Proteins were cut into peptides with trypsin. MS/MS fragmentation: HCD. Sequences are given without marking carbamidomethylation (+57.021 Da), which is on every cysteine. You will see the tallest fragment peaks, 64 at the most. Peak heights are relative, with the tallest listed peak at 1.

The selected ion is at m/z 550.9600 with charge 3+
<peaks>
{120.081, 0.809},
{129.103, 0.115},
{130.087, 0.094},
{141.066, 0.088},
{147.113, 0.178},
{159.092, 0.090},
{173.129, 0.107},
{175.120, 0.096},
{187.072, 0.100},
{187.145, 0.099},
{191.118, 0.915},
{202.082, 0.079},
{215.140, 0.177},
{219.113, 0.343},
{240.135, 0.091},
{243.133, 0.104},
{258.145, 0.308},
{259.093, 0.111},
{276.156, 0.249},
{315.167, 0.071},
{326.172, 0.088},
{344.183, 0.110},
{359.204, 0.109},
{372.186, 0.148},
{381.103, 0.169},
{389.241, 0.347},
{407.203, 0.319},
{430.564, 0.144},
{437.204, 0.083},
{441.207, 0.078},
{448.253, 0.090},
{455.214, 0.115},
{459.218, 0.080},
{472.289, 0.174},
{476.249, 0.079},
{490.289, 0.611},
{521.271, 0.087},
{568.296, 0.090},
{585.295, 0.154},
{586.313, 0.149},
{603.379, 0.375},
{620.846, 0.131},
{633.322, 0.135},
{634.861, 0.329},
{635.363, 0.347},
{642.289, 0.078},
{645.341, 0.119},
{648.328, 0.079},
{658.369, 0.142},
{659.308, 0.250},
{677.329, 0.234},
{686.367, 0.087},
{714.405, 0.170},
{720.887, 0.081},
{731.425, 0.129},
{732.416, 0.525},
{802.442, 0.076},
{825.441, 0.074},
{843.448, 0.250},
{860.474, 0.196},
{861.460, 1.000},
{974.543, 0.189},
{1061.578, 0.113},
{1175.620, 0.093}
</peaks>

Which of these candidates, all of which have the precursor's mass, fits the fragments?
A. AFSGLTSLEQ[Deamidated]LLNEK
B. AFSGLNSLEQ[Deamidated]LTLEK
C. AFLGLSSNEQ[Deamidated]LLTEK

Answer B: AFSGLNSLEQ[Deamidated]LTLEK. Matched b and y ions by option: 5 for A, 13 for B and 7 for C.

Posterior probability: 0.99
Marked peaks: {"120.08": "imm F", "129.10": "y1-H2O", "130.09": "y1-NH3", "147.11": "y1", "187.15": "internal LT-CO", "191.12": "a2", "202.08": "internal NS", "215.14": "internal LT", "219.11": "b2", "243.13": "internal LE", "258.15": "y2-H2O", "259.09": "internal EQ[Deamidated]", "276.16": "y2", "315.17": "internal LNS", "326.17": "internal Q[Deamidated]LT-H2O", "344.18": "internal Q[Deamidated]LT", "372.19": "internal SGLN", "389.24": "y3", "476.25": "b5", "490.29": "y4", "603.38": "y5", "677.33": "b7", "714.41": "y6-H2O", "732.42": "y6", "843.45": "y7-H2O", "861.46": "y7", "974.54": "y8", "1061.58": "y9", "1175.62": "y10"}